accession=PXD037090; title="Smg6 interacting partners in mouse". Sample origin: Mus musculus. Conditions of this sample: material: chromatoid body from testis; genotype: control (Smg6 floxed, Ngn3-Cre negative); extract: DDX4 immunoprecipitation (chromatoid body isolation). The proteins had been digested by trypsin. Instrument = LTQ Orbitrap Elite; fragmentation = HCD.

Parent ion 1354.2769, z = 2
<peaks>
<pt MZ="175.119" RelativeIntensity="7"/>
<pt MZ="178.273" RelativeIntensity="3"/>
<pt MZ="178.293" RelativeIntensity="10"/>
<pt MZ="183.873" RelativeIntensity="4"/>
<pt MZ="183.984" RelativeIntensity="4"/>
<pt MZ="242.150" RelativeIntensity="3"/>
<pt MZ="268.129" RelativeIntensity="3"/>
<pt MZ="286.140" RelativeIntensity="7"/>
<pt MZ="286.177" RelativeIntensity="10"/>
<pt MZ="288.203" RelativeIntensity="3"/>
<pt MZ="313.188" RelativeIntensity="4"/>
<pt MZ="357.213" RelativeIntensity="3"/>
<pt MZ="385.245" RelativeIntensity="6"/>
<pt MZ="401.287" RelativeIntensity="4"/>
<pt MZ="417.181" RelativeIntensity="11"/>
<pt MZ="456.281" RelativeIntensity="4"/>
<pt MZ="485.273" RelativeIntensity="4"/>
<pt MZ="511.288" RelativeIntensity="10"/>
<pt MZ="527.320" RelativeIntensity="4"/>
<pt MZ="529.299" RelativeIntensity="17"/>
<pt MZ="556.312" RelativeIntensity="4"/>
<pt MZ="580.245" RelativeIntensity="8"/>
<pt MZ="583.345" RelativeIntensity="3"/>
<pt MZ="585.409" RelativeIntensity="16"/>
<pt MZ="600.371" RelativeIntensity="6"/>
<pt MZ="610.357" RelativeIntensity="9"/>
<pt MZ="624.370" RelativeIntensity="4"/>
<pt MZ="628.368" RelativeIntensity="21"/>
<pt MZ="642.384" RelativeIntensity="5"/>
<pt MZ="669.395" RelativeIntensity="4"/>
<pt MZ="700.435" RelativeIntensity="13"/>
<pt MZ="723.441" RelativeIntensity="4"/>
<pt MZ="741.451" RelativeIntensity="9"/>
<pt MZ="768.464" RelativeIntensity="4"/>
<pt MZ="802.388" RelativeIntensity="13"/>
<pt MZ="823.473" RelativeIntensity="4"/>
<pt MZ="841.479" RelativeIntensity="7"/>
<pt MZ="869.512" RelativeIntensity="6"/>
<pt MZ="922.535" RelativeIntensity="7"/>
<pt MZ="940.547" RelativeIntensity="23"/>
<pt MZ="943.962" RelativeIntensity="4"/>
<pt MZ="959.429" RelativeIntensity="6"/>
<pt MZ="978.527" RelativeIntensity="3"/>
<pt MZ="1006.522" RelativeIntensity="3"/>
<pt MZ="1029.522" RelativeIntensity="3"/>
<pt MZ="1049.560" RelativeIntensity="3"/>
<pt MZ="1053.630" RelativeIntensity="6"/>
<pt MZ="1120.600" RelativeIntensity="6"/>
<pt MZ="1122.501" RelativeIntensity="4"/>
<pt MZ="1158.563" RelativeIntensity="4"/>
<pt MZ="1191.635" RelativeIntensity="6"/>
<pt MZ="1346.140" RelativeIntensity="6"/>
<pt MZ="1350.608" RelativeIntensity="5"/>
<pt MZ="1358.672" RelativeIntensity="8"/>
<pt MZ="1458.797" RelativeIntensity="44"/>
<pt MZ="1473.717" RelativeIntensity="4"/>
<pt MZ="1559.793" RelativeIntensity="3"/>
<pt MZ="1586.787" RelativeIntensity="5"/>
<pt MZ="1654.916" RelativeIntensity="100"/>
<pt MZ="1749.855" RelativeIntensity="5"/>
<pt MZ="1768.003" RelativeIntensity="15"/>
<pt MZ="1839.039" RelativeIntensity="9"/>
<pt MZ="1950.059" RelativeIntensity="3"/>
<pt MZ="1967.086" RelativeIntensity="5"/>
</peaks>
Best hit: TALVSGVIQALPVPGLAAAYDDALLIR
Estimated probability: 0.99
Close rivals: none
Modifications: none; Molecular formula: C124H207N31O36; Theoretical neutral mass: 2706.5320 Da; Intensity explained: 69%; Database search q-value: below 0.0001; Protein's organism: Mus musculus
Explained peaks: 175.119 y(1), 242.150 int. IQ, 286.177 b(3), 288.203 y(2), 313.188 int. IQA, 357.213 int. LVSG, 385.245 b(4), 401.287 y(3), 511.288 b(6)-H2O, 529.299 b(6), 585.409 y(5), 600.371 a(7), 610.357 b(7)-H2O, 628.368 b(7), 700.435 y(6), 723.441 b(8)-H2O, 741.451 b(8), 869.512 b(9), 922.535 b(10)-H2O, 940.547 b(10), 978.527 y(8), 1049.560 y(9), 1053.630 b(11), 1120.600 y(10), 1191.635 y(11), 1458.797 y(14), 1654.916 y(16), 1768.003 y(17), 1839.039 y(18), 1950.059 y(19)-NH3, 1967.086 y(19)